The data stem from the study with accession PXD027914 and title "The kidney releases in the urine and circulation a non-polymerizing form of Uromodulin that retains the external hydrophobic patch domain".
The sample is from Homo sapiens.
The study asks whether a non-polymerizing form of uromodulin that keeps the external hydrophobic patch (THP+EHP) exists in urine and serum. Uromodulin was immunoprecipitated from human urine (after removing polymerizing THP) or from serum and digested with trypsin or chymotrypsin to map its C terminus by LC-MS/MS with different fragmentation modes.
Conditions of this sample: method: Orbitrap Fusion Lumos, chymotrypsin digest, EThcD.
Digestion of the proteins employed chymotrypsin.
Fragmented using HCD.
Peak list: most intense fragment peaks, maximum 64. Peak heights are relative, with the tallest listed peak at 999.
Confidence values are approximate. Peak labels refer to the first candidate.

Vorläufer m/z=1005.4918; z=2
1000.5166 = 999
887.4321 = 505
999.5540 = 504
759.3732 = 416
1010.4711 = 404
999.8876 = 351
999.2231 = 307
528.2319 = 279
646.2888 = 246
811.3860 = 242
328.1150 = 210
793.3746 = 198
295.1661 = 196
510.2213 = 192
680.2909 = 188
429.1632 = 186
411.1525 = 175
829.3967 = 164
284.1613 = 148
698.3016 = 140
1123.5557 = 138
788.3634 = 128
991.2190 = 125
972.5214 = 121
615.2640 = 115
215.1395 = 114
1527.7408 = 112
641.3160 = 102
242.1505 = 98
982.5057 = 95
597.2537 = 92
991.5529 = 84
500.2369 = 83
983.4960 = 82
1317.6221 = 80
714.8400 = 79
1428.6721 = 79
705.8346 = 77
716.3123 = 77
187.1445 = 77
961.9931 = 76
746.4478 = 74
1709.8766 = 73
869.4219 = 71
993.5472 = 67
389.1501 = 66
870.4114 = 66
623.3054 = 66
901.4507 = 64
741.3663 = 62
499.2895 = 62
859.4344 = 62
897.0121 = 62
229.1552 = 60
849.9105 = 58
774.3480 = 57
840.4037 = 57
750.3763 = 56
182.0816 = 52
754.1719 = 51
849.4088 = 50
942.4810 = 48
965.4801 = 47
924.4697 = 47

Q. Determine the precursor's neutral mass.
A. Result 2008.969 Da; calc: (m/z − 1.00728) × 2.

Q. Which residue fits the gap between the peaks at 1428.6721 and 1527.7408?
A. Here the gap is 99.0687, a match for valine (V) with its residue mass of 99.0684.

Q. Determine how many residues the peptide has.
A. Its length is 17 residues.

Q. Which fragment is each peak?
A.
ion	m/z
y1	182.0816
b2	242.1505
y2	295.1661
internal PDD	328.1150
internal C[Carbamidomethyl]EV	389.1501
internal PDDT	429.1632
b4	499.2895
internal PDDTV	528.2319
internal PDDTVS	615.2640
b5-18	641.3160
b12-18^2	705.8346
b12^2	714.8400
b6	788.3634
b15-18^2	849.4088
b15-18^2 iso1	849.9105
a7	859.4344
b7-18	869.4219
b7-17	870.4114
b7	887.4321
a8	972.5214
b8-18	982.5057
b8-17	983.4960
b8	1000.5166
y9	1010.4711
y10	1123.5557
b12	1428.6721
b13	1527.7408

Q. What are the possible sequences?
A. LQKEC[Carbamidomethyl]EVLPDDTVSTLY (high)

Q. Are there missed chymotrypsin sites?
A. Missed cleavages: 2; C-terminal to L1 and L16.

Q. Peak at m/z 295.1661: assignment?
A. Identity of m/z 295.1661: y2 - the last 2 residues (LY), charge 1+.

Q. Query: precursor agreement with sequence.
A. Calculated m/z 1005.4904 implies an error of +1.4 ppm.

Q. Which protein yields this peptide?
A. Cytosolic 10-formyltetrahydrofolate dehydrogenase (ALDH1L1, O75891), residues 148 to 164.